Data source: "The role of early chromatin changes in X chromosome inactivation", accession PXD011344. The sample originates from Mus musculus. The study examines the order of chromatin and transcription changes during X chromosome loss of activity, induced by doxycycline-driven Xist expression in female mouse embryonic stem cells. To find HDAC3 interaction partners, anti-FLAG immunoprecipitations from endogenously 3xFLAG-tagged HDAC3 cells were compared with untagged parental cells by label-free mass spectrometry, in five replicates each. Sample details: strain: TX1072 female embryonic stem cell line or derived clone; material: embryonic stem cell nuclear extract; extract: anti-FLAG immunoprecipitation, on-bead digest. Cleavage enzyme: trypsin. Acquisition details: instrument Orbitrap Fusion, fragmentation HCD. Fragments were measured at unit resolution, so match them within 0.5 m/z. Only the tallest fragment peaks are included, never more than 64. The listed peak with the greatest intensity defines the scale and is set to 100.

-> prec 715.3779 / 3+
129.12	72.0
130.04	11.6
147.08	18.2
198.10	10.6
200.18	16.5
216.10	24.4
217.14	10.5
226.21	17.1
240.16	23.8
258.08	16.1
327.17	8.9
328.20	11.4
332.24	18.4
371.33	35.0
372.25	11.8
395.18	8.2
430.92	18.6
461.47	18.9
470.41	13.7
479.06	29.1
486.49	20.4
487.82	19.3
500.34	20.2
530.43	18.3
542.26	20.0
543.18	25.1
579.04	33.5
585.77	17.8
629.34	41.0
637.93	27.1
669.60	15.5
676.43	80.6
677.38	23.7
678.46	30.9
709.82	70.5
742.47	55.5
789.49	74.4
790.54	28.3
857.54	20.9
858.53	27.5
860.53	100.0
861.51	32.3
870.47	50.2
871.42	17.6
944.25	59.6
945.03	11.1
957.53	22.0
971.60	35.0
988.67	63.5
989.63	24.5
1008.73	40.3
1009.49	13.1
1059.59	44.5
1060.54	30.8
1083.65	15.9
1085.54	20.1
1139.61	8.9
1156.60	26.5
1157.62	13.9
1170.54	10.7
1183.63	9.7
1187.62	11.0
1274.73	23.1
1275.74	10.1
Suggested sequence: no confident match